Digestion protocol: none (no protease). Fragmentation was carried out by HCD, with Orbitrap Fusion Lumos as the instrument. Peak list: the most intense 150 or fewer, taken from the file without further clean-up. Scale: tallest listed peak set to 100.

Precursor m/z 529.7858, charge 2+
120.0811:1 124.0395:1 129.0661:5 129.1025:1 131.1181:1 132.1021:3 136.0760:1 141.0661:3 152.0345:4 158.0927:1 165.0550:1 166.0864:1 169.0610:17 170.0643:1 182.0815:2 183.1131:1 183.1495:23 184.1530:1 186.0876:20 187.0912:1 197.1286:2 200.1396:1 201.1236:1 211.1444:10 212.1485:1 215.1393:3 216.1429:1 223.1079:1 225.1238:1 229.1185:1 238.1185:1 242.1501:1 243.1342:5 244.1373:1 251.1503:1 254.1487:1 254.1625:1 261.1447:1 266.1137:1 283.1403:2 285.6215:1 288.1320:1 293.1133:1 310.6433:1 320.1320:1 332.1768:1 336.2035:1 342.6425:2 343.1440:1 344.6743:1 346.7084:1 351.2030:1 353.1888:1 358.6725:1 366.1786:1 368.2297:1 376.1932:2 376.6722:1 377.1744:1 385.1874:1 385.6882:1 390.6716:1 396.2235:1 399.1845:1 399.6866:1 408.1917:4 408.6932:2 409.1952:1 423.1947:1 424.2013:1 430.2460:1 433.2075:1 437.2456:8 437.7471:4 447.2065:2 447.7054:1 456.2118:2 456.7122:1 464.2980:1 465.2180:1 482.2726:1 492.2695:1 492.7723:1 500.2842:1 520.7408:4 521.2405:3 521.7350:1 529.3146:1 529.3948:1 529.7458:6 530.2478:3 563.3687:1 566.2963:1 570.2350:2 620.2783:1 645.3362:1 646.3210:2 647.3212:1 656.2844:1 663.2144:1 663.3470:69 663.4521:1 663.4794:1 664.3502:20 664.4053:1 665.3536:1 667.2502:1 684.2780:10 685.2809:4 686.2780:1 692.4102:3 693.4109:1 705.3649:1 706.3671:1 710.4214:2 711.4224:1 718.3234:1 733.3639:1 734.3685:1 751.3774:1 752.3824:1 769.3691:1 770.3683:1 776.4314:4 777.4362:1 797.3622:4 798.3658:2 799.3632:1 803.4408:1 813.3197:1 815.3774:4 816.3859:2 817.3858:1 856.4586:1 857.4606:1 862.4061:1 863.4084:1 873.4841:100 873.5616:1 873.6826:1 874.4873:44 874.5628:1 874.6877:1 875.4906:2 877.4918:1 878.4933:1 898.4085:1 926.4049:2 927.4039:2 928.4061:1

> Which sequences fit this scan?
- GQPIPRVEY (99%)

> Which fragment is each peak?
182.0815: y1, 566.2963: y4, 663.3470: y5, 332.1768: y5^2+, 776.4314: y6, 873.4841: y7, 437.2456: y7^2+, 186.0876: b2, 283.1403: b3, 396.2235: b4, 877.4918: b8, 293.1133: y2-H2O, 645.3362: y5-H2O, 646.3210: y5-NH3, 856.4586: y7-NH3, 492.2695: y8-H2O^2+, 169.0610: b2-NH3, 266.1137: b3-NH3, 430.2460: b8-H2O^2+, 158.0927: a2, 368.2297: a4, 183.1495: internal-PI-CO, 201.1236: internal-VE-CO, 211.1444: internal-PI, 229.1185: internal-VE, 254.1625: internal-PR, 464.2980: internal-PIPR, 482.2726: internal-PRVE, 563.3687: internal-PIPRV, 692.4102: internal-PIPRVE, 136.0760: immonium Y, 170.0643: b2-NH3 isotope, 184.1530: internal-PI-CO isotope, 187.0912: b2 isotope, 212.1485: internal-PI isotope, 437.7471: y7^2+ isotope, 492.7723: y8-H2O^2+ isotope, 647.3212: y5-NH3 isotope, 664.3502: y5 isotope, 665.3536: y5 2nd isotope, 693.4109: internal-PIPRVE isotope, 777.4362: y6 isotope, 857.4606: y7-NH3 isotope, 874.4873: y7 isotope, 875.4906: y7 2nd isotope, 878.4933: b8 isotope
Another precursor seems to contribute: IHDGM[Oxidation]NLEL (2+), giving 132.1021: y1, 251.1503: b2, 261.1447: y2, 366.1786: b3, 570.2350: b5, 684.2780: b6, 797.3622: b7, 926.4049: b8